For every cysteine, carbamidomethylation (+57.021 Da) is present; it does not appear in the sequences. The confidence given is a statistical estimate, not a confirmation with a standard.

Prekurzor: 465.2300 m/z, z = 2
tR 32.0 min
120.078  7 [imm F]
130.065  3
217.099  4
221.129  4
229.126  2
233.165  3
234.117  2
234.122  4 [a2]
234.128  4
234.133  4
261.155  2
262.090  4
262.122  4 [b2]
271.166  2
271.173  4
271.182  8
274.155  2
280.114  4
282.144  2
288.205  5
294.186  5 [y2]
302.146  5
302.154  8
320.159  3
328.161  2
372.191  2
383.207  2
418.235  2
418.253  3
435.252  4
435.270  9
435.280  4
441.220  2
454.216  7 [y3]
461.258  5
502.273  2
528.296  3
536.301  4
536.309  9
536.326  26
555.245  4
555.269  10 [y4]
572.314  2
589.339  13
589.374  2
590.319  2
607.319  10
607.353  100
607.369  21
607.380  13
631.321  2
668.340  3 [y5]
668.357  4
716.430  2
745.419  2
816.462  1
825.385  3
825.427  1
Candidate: NFITCFK
P(correct): 90%
Modifications: only the fixed ones | Calculated mass: 928.4477 Da | Mass error: -2.4 ppm | Share of listed intensity explained: 11% | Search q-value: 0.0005 | From protein: UPF0598 protein C8orf82 homolog (Q8VE95) | Protein positions: 64-70 | Taxon: Mus musculus | Measured neutral mass: 928.445 Da

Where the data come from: This sample is of Mus musculus origin. Cardiac mitochondrial fractions; SDS-PAGE lanes cut into 7 sections, in-gel trypsin digestion; nano-LC (ChromeXP C18 chip, trap and elute, 40 min gradient) coupled to TripleTOF 5600+ via nano-ESI, duplicate injections. Sample conditions: run type: fraction series; material: cardiac mitochondria; extract: SDS-PAGE in-gel tryptic digest. The protease here was trypsin. Measured on TripleTOF 5600.